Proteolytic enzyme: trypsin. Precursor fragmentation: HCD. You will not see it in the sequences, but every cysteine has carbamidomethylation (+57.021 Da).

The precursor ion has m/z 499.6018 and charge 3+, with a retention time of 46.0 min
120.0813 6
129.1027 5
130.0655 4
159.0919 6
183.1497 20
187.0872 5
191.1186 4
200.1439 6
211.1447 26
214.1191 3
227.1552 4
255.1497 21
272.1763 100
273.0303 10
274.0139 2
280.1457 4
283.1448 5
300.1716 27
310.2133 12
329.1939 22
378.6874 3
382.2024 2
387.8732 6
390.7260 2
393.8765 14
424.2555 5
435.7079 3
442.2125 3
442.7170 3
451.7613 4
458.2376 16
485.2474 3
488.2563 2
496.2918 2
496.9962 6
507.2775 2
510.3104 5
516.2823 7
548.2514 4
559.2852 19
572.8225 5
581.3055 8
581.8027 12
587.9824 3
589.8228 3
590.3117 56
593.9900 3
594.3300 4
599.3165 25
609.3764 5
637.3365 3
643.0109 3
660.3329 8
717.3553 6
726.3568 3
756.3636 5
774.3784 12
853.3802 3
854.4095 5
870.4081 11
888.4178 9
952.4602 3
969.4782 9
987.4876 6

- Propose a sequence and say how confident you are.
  {"WIPLVNGGTTQ[+0.9840]GPR": "99%"}

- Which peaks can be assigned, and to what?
  329.1939 → y3
458.2376 → y4
559.2852 → y5
280.1457 → y5^2
660.3329 → y6
717.3553 → y7
774.3784 → y8
888.4178 → y9
987.4876 → y10
599.3165 → y12^2
300.1716 → b2
510.3104 → b4
609.3764 → b5
756.3636 → y8-H2O
378.6874 → y8-H2O^2
870.4081 → y9-H2O
435.7079 → y9-H2O^2
969.4782 → y10-H2O
485.2474 → y10-H2O^2
590.3117 → y12-H2O^2
183.1497 → internal IP-CO
211.1447 → internal IP
214.1191 → internal VN
310.2133 → internal PLV
424.2555 → internal PLVN
159.0919 → Imm-W

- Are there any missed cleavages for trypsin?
  Count: 0.

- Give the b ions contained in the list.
  b2, b4 and b5.

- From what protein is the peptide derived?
  Mitochondrial Rho GTPase 2 (RHOT2, Q8IXI1), residues 97 to 110.